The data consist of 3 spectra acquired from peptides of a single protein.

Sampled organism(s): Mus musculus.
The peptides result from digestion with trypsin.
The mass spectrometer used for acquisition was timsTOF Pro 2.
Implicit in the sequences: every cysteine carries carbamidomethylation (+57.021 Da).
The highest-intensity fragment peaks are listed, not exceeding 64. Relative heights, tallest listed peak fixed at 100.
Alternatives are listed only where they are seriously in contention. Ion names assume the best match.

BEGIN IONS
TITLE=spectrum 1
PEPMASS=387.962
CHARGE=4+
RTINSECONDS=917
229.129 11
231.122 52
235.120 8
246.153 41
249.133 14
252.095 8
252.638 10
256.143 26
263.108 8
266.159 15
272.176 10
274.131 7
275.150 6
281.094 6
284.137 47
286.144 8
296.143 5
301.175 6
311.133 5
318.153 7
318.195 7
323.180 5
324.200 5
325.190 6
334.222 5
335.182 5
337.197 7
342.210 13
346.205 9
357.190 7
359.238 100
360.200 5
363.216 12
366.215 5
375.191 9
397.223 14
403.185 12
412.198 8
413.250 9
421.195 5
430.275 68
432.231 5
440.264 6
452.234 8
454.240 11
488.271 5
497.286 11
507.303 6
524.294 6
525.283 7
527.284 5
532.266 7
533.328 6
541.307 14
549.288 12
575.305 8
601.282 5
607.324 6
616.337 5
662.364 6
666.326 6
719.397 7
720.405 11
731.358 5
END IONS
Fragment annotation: 246.153 [y2], 359.238 [y3], 430.275 [y4], 266.159 [b2], 363.216 [b3], 549.288 [b4], 275.150 [b4^2+], 662.364 [b5], 719.397 [b6], 360.200 [b6^2+], 229.129 [y2-NH3], 342.210 [y3-NH3], 413.250 [y4-NH3], 541.307 [y5-NH3], 249.133 [b2-NH3], 532.266 [b4-NH3], 323.180 [b5-NH3^2+], 256.143 [internal PW-CO], 284.137 [internal PW], 357.190 [internal WLG], 397.223 [internal PWL], 421.195 [internal HPW], 454.240 [internal PWLG]
Top candidate: KHPWLGASNQALAR, firm, 99%

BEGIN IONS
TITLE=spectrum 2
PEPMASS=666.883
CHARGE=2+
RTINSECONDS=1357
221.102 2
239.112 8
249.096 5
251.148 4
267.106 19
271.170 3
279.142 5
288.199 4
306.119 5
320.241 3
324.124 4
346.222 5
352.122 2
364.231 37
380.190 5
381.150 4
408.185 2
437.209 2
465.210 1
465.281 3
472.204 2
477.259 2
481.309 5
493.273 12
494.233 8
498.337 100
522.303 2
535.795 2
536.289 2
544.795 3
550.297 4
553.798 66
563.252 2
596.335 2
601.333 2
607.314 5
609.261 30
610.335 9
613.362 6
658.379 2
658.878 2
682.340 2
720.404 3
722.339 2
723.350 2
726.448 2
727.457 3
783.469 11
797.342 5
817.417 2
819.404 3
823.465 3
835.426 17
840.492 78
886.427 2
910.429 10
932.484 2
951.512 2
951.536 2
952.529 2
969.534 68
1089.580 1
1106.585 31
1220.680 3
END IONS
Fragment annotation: 288.199 [y2], 498.337 [y4], 613.362 [y5], 726.448 [y6], 783.469 [y7], 840.492 [y8], 969.534 [y9], 1106.585 [y10], 553.798 [y10^2+], 610.335 [y11^2+], 364.231 [b3], 493.273 [b4], 550.297 [b5], 607.314 [b6], 720.404 [b7], 835.426 [b8], 932.484 [b9], 271.170 [y2-NH3], 481.309 [y4-NH3], 596.335 [y5-NH3], 823.465 [y8-NH3], 951.536 [y9-H2O], 1089.580 [y10-NH3], 544.795 [y10-H2O^2+], 601.333 [y11-H2O^2+], 346.222 [b3-H2O], 817.417 [b8-H2O], 465.281 [a4], 522.303 [a5], 658.379 [parent-NH3^2+], 239.112 [internal HE-CO], 249.096 [internal HE-H2O], 251.148 [internal IH], 267.106 [internal HE], 380.190 [internal IHE], 381.150 [internal HEGG], 437.209 [internal IHEG], 658.878 [parent-NH3^2+ 13C]
Top candidate: IIHEGGIDPILR, firm, 99%

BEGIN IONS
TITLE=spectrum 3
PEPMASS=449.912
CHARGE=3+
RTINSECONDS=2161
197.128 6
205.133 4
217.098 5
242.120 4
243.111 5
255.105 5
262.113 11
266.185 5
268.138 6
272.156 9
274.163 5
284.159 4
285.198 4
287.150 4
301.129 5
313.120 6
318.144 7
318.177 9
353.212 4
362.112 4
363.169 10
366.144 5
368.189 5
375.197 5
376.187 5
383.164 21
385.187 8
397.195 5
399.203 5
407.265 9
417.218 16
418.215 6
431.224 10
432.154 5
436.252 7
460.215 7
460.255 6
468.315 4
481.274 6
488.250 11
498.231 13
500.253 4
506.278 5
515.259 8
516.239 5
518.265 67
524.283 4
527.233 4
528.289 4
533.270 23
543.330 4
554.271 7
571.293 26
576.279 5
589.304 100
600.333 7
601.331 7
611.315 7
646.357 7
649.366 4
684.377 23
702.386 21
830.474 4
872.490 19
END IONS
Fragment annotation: 417.218 [y3], 518.265 [y4], 589.304 [y5], 702.386 [y6], 872.490 [y8], 363.169 [b3], 533.270 [b5], 646.357 [b6], 830.474 [b8], 500.253 [y4-H2O], 571.293 [y5-H2O], 684.377 [y6-H2O], 515.259 [b5-H2O], 516.239 [b5-NH3]
Top candidate: TNFLGLLATNQR, firm, 99%

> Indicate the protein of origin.
Eosinophil peroxidase (Epx, P49290).

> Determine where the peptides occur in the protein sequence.
KHPWLGASNQALAR (157-170), TNFLGLLATNQR (330-341), IIHEGGIDPILR (510-521).

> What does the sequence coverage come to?
5% of the protein: 38 of 716 residues.